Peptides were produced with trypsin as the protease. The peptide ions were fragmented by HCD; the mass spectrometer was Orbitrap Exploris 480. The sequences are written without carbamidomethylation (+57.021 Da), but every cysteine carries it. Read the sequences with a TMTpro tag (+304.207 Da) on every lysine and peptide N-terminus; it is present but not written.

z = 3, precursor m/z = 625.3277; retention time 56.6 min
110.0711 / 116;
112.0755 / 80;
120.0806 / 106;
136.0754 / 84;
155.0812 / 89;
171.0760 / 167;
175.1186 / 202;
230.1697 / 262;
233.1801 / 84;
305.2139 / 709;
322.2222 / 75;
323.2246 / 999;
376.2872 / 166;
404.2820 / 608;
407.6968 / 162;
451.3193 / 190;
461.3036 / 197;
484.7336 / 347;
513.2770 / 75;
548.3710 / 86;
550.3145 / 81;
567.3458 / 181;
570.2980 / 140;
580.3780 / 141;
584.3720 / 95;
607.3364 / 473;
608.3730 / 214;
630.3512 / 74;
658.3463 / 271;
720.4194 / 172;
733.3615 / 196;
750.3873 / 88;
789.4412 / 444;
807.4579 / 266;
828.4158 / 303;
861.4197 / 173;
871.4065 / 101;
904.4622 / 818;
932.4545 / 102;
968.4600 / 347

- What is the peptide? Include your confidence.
  STGGISVPGPM[+15.9949]GPSGPR, high

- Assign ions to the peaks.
  904.4622 -> y10-CH4SO+, 305.2139 -> tag ion, 607.3364 -> b4+, 789.4412 -> b6-H2O+, 968.4600 -> y10+, 484.7336 -> y10++, 807.4579 -> b6+, 175.1186 -> y1+, 733.3615 -> y16-NH3++, 720.4194 -> b5+, 407.6968 -> y8++, 570.2980 -> y6+, 871.4065 -> y9+, 750.3873 -> y8-CH4SO+, 550.3145 -> b3+, 513.2770 -> y5+